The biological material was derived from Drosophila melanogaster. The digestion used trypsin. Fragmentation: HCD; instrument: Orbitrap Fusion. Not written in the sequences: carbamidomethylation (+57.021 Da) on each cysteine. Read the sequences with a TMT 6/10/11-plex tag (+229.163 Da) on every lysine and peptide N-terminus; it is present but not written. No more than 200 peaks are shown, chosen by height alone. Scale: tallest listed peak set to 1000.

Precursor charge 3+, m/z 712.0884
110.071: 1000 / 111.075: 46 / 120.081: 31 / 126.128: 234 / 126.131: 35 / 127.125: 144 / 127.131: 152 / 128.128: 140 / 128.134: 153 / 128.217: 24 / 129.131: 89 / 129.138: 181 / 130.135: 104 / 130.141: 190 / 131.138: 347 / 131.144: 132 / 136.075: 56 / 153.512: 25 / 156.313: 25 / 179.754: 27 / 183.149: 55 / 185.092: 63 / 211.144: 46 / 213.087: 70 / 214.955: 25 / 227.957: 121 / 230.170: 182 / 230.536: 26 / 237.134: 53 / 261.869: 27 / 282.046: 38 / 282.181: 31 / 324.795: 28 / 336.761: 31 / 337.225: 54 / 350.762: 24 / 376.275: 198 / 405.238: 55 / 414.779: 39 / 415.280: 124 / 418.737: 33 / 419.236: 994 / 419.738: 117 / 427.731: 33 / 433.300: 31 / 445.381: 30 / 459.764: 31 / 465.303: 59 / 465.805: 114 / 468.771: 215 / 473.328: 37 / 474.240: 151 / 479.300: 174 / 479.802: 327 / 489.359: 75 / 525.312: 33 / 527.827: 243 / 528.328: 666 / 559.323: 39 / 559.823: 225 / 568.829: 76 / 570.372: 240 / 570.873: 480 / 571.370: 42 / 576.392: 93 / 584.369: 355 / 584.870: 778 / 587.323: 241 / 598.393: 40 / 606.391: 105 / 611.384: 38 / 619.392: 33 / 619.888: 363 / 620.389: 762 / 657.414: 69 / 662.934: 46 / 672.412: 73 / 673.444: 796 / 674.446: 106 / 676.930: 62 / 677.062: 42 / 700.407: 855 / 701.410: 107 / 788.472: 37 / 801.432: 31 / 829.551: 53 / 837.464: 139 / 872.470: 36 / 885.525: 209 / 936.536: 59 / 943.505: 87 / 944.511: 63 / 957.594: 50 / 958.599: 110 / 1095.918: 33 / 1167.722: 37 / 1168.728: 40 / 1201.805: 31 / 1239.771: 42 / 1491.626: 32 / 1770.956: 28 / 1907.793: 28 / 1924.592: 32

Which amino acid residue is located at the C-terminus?
Lysine (K)

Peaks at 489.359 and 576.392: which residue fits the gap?
Gap: 87.033 | Match: serine (S) | Residue mass: 87.032

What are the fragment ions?
y1 +K = 376.275 | y2 +I = 489.359 | y3 +S = 576.392 | y4 +P = 673.444 | y4^2 = 337.225 | y5 +D = 788.472 | y6 +P = 885.525 | b2 +ED = 474.240 | b3 +L = 587.323 | b4 +I = 700.407 | b5 +H = 837.464 | b5^2 = 419.236 | b6 +V = 936.536 | b6^2 = 468.771 | b7^2 +L = 525.312 | b8^2 +S = 568.829 | b6-H2O^2 = 459.764 | b8-H2O^2 = 559.823 | a3 = 559.323 | a4 = 672.412 | int(LP-CO) = 183.149 | int(PS) = 185.092 | int(LP) = 211.144 | int(PD) = 213.087 | int(HV) = 237.134 | immonium H = 110.071 | intact tag = 230.170 | reporter ion = 126.128 | reporter ion = 126.131 | reporter ion = 127.125 | reporter ion = 127.131 | reporter ion = 128.128 | reporter ion = 128.134 | reporter ion = 129.131 | reporter ion = 129.138 | reporter ion = 130.135 | reporter ion = 130.141 | reporter ion = 131.138 | reporter ion = 131.144 | immonium H iso1 = 111.075 | b5^2 iso1 = 419.738 | y4 iso1 = 674.446 | b4 iso1 = 701.410

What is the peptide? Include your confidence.
#1 EDLIHVLSLPDPSIK, probability 0.99

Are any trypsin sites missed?
No missed cleavages.

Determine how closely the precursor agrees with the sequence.
The calculated m/z equals 712.0890; accordingly, the error equals -0.8 ppm.

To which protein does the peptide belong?
Eukaryotic initiation factor 4B (eIF4B, Q7PLL3), residues 132 to 146.